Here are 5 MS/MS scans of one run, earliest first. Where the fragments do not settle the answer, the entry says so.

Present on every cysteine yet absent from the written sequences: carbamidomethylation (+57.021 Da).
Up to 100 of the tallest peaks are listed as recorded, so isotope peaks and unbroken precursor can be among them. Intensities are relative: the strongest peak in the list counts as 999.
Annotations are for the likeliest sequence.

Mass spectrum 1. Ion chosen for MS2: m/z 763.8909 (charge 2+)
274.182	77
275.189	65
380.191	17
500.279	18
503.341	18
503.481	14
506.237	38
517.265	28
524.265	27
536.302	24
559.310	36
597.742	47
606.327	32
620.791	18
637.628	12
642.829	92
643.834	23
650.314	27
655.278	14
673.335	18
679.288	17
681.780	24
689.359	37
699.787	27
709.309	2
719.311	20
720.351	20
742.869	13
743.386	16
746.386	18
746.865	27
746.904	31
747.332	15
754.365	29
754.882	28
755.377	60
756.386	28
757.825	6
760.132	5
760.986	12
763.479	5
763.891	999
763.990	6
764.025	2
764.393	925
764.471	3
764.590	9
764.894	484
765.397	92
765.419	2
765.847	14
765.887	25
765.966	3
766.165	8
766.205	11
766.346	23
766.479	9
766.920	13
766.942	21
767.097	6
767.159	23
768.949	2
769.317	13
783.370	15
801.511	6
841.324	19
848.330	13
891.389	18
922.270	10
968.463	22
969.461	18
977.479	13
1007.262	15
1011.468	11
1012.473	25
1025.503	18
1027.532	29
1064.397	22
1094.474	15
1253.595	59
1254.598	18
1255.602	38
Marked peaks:
* 274.182 = y2
* 559.310 = y5
* 1027.532 = y9
* 642.829 = y11++
* 500.279 = b4
* 968.463 = b8
* 1025.503 = b9
* 1253.595 = b11
* 754.882 = p-H2O++
* 755.377 = p-NH3++
* 763.891 = p++
* 764.393 = p++ isotope
* 764.894 = p++ 2nd isotope
* 765.397 = p++ 3rd isotope
* 969.461 = b8 isotope
* 1254.598 = b11 isotope
Possible peptides:
1. LETRPNQEGIDVR (0.40)

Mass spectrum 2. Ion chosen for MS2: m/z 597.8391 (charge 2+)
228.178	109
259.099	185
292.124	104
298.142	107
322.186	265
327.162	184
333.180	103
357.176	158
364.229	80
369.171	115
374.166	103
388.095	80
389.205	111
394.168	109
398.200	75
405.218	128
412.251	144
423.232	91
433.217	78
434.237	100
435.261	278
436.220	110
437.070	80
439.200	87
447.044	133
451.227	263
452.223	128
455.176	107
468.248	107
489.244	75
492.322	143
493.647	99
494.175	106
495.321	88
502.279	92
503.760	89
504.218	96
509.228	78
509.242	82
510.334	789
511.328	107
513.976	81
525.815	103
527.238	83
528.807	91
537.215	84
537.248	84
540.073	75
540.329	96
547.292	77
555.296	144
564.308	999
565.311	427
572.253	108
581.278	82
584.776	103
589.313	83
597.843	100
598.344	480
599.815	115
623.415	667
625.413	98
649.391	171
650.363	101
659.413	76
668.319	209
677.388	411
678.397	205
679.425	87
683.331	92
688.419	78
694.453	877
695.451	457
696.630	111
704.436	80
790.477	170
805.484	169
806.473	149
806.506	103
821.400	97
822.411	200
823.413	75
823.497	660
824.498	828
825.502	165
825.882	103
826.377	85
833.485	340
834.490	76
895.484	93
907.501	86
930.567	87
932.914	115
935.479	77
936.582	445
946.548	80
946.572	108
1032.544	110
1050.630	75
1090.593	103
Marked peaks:
* 510.334 = y4
* 623.415 = y5
* 694.453 = y6
* 823.497 = y7
* 412.251 = y7++
* 936.582 = y8
* 1050.630 = y9
* 525.815 = y9++
* 259.099 = b3
* 572.253 = b6
* 822.411 = b8
* 935.479 = b9
* 468.248 = b9++
* 492.322 = y4-H2O
* 805.484 = y7-H2O
* 806.473 = y7-NH3
* 668.319 = b7-NH3
* 597.843 = p++
* 322.186 = AIH internal
* 357.176 = NLE internal
* 364.229 = IHI internal
* 451.227 = EAIH internal
* 695.451 = y6 isotope
* 823.413 = b8 isotope
Possible peptides:
1. SGNLEAIHIIK (0.99)
Cleavages seen: 8 of 10
Specificity: one end was not made by the enzyme

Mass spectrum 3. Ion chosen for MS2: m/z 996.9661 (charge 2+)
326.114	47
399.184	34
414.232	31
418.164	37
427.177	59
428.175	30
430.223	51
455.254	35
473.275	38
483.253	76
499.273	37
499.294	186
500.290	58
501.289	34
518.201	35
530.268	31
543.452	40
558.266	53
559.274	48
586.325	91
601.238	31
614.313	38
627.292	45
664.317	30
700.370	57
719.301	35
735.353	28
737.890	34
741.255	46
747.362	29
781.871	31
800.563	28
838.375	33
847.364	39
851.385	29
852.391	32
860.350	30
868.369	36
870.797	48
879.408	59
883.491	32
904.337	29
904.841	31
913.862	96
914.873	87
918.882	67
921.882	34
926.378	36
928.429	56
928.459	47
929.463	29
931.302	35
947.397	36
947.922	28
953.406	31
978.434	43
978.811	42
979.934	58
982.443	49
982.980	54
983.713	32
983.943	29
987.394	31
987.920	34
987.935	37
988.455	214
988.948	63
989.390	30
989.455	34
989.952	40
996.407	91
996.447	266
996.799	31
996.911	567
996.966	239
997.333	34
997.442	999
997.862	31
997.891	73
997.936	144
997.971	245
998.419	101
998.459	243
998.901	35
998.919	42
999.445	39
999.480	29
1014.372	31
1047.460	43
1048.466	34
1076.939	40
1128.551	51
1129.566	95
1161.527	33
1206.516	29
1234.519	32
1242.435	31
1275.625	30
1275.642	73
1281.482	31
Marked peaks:
* 499.294 = y4
* 586.325 = y5
* 700.370 = y6
* 928.459 = y8
* 1128.551 = y10
* 1275.642 = y11
* 558.266 = b5
* 427.177 = b4-H2O
* 847.364 = b7-H2O
* 1047.460 = b9-H2O
* 1161.527 = b10-H2O
* 988.455 = p-NH3++
* 996.966 = p++
* 929.463 = y8 isotope
* 988.948 = p-NH3++ isotope
* 989.455 = p-NH3++ 2nd isotope
* 989.952 = p-NH3++ 3rd isotope
* 1048.466 = b9-H2O isotope
Possible peptides:
1. TIDDICFSLNNNSPNIR (0.85)
Cleavages seen: 7 of 16
Specificity: one end was not made by the enzyme

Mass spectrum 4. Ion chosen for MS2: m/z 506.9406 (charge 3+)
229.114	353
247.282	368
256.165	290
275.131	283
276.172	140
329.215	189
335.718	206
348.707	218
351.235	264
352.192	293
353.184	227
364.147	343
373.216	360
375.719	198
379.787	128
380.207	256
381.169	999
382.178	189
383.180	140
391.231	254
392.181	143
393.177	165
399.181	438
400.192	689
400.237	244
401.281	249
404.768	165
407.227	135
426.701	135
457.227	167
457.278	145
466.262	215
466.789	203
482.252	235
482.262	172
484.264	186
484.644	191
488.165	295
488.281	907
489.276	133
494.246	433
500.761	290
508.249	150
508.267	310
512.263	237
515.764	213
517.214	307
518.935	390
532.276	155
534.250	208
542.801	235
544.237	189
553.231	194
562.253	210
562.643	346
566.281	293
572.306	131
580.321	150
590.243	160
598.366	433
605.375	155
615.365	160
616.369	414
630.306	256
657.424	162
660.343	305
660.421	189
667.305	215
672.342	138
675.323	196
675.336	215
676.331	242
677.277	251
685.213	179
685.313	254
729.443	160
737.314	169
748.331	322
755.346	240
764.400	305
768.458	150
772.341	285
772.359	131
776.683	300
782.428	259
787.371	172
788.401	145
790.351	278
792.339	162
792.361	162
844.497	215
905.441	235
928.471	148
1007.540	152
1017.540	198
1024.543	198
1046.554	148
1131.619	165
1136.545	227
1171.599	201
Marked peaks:
* 391.231 = y3
* 488.281 = y4
* 616.369 = y5
* 1007.540 = y8
* 229.114 = b2
* 399.181 = b4
* 512.263 = b5
* 675.336 = b6
* 790.351 = b7
* 373.216 = y3-H2O
* 381.169 = b4-H2O
* 494.246 = b5-H2O
* 772.341 = b7-H2O
Possible peptides:
1. DLT[-18.0106]SIYDIKPFPK (0.50)
2. DLTS[-18.0106]IYDIKPFPK (0.35)
The doubt is over which residue is modified.

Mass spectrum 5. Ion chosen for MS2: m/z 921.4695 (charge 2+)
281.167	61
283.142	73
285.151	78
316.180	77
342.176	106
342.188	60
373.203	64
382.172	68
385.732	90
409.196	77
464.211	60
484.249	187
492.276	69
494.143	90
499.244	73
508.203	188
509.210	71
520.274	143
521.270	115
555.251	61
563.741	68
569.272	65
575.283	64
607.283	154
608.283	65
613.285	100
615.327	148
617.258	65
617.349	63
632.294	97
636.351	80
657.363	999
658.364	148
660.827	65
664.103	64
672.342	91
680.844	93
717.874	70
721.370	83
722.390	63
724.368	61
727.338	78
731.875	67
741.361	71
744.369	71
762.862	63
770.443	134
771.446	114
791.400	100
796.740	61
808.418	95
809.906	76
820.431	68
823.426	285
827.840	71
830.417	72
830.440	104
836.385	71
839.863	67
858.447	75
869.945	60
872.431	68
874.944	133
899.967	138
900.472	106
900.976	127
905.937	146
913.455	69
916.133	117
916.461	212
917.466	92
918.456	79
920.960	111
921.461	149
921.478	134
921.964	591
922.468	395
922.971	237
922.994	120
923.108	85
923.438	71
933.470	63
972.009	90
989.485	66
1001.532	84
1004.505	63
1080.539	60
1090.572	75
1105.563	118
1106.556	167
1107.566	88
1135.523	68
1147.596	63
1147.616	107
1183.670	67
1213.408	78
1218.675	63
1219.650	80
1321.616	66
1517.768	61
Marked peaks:
* 508.203 = y4
* 607.283 = y5
* 615.327 = y11++
* 672.342 = y12++
* 285.151 = b3
* 499.244 = b5
* 613.285 = b6
* 1105.563 = b11-NH3
* 921.461 = p++
* 509.210 = y4 isotope
* 608.283 = y5 isotope
Possible peptides:
1. NIGVDNPAAK[+43.0058]VLVDMSR (0.35)

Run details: Washed sperm were sonicated in lysis buffer, and protein was quantified by BCA and digested with trypsin. Peptides were separated on a 25 cm C18 column with a nanoElute UHPLC and analysed label-free on a timsTOF Pro in PASEF mode. Sample details: organism: Macaca fascicularis; material: sperm. Peptides were generated by digestion with trypsin. Measurements were performed with timsTOF Pro as the instrument.